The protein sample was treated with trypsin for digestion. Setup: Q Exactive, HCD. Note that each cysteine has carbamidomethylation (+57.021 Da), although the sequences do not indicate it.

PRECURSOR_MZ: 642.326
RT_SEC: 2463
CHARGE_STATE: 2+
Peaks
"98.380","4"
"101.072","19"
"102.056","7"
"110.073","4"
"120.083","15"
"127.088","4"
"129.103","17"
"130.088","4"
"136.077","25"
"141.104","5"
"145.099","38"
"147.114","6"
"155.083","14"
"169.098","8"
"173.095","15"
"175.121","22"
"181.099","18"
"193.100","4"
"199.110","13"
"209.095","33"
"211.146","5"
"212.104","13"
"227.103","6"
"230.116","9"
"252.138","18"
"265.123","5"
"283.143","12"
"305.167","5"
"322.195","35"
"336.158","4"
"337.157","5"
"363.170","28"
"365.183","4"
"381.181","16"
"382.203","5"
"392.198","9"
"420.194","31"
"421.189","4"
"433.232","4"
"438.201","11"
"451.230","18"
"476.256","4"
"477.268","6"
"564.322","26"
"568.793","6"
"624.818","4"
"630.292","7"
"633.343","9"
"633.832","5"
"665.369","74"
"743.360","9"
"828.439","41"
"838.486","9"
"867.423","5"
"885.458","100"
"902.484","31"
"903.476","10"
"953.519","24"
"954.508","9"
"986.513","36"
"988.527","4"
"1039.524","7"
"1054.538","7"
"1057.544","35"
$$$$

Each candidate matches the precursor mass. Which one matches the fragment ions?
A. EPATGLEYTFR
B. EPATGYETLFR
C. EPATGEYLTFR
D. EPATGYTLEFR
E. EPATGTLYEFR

D fits best. Match counts for b and y ions: 6 for A, 7 for B, 6 for C, 9 for D and 7 for E.

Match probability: 99%
Annotation:
a1	102.056
imm F	120.083
imm Y	136.077
internal-PA-CO	141.104
internal-AT-CO	145.099
internal-AT-H2O	155.083
internal-PA	169.098
internal-AT	173.095
y1	175.121
a2	199.110
b2-H2O	209.095
internal-ATG-H2O	212.104
b2	227.103
internal-ATG	230.116
internal-YT	265.123
y2-NH3	305.167
y2	322.195
b4-H2O	381.181
b5-H2O	438.201
y3	451.230
y4	564.322
y10-H2O++	568.793
y5	665.369
y6	828.439
y7	885.458
y8	986.513
y9-H2O	1039.524
y9	1057.544